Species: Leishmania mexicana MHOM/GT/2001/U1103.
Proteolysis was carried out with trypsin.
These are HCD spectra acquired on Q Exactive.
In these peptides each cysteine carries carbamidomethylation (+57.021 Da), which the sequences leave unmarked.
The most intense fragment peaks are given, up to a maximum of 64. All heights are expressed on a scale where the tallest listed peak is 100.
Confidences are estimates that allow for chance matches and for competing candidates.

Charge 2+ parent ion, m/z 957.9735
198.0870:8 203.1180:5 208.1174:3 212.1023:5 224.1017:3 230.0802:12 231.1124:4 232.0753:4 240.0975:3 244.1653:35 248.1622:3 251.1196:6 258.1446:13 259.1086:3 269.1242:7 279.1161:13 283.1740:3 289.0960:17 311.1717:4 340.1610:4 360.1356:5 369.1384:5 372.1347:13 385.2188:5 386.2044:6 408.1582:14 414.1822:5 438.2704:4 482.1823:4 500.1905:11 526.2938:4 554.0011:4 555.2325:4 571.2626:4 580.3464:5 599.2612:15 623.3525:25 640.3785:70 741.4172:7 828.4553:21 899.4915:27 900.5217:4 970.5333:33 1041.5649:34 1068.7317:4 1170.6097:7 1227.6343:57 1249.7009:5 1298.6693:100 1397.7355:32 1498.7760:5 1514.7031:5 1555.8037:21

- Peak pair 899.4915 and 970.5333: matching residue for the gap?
  A residue mass of 71.0371, that of alanine (A), matches the observed gap of 71.0418.

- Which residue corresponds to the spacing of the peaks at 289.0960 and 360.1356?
  The distance between the peaks is 71.0396, which fits the residue mass of alanine (A), 71.0371.

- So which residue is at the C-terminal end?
  That is arginine (R).

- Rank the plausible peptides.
  GACAGTVAGEAAASTPPSAIR
Probability correct: 99%

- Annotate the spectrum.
  1298.6693 = y14; 640.3785 = y6; 1227.6343 = y13; 1041.5649 = y11; 970.5333 = y10; 1397.7355 = y15; 899.4915 = y9; 623.3525 = y6-NH3; 1555.8037 = y17; 828.4553 = y8; 289.0960 = b3; 599.2612 = b7-H2O; 258.1446 = internal-GTV; 500.1905 = b6-H2O; 741.4172 = y7; 1170.6097 = y12; 1498.7760 = y16; 360.1356 = b4; 526.2938 = y5-NH3; 232.0753 = internal-AC